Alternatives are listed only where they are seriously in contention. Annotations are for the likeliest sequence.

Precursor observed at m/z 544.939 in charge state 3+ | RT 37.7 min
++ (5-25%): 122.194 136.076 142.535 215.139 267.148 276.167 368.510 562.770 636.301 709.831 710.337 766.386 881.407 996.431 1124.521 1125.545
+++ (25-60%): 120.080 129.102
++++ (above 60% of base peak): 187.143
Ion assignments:
y2 276.167
y6 766.386
y7 881.407
y8 996.431
y9 1124.521
y9++ 562.770
y10++ 636.301
y11++ 709.831
b2 215.139
a2 187.143
imm. F 120.080
imm. Y 136.076
y11++ 13C 710.337
Interpretation: TIFFKDDGNYK[+27.9949]TR, probability 0.75; something unlisted, probability 0.25

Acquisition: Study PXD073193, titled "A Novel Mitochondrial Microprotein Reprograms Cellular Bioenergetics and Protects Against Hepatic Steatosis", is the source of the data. This one is from Homo sapiens. Immunoprecipitated proteins from gel bands, reduced, alkylated, in-gel trypsin digestion; nanoLC C18 73-min gradient; Orbitrap Exploris 480 with FAIMS (CV -45/-65), data-dependent acquisition. Experimental condition: extract: immunoprecipitate, in-gel tryptic digest. Enzyme used for proteolysis: trypsin. Note that the data were acquired on Orbitrap Exploris 480 with HCD fragmentation.